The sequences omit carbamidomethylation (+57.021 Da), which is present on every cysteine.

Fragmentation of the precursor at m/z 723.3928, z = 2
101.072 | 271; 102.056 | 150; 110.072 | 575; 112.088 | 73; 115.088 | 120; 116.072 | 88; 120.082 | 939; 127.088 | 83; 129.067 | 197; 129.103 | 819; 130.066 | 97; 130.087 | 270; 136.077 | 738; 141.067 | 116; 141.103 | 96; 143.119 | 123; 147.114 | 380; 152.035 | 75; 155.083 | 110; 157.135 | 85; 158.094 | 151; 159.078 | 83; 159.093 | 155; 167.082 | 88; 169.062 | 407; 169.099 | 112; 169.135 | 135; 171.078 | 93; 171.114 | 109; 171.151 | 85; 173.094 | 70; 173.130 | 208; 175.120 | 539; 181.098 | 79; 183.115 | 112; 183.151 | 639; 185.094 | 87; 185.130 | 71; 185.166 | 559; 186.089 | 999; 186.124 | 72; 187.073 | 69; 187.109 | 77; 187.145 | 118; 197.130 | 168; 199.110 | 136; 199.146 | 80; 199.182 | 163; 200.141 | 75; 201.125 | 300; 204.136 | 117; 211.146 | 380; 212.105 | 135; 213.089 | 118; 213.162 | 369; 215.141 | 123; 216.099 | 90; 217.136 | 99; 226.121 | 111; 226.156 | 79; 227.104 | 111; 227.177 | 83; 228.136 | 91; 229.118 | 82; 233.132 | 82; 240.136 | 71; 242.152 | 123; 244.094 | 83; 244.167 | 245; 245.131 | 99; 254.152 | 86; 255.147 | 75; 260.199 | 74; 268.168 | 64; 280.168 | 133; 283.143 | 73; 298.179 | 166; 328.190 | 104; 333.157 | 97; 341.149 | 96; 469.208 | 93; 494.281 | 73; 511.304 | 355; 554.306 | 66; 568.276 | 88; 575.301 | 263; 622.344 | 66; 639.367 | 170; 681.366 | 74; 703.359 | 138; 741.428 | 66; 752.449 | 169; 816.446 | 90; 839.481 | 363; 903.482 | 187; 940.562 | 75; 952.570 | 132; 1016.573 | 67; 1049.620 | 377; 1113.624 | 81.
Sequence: GQFPLSIQPM(+15.99)GVR
Confidence in the match: 99%
Next best: none found
Mods: oxidation on M10 | Chemical formula: C64H104N18O18S | Precursor mass error: +14.8 ppm | Cleavages seen: 8 of 12 | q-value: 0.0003 | Source protein: Ceruloplasmin (Cp, P13635) | Location: 468-480 | Precursor neutral mass: 1444.771 Da | Order not shown by the fragments: G1-Q2, P9-V12
Explained peaks:
Q immonium: 101.072
R-NH3 immonium: 112.088
F immonium: 120.082
a2+: 158.094
b2-NH3+: 169.062
y1+: 175.120
b2+: 186.089
int. PLS-H2O: 280.168
int. PLS: 298.179
b3+: 333.157
y5-CH4SO+: 511.304
y5+: 575.301
y11-NH3++: 622.344
y6-CH4SO+: 639.367
y6+: 703.359
y7-CH4SO+: 752.449
y7+: 816.446
y8-CH4SO+: 839.481
y8+: 903.482
y9-CH4SO+: 952.570
y9+: 1016.573
y10-CH4SO+: 1049.620
y10+: 1113.624

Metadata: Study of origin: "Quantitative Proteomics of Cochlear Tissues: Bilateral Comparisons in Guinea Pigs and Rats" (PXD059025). The study's record names Rattus norvegicus and Cavia porcellus. Sample details: run type: fraction series; material: cochlea (whole tissue); health: healthy; extract: SDS-PAGE in-gel trypsin digest; fraction: gel slice 2. Cleaved with trypsin. MS instrument: Q Exactive | fragmentation: HCD.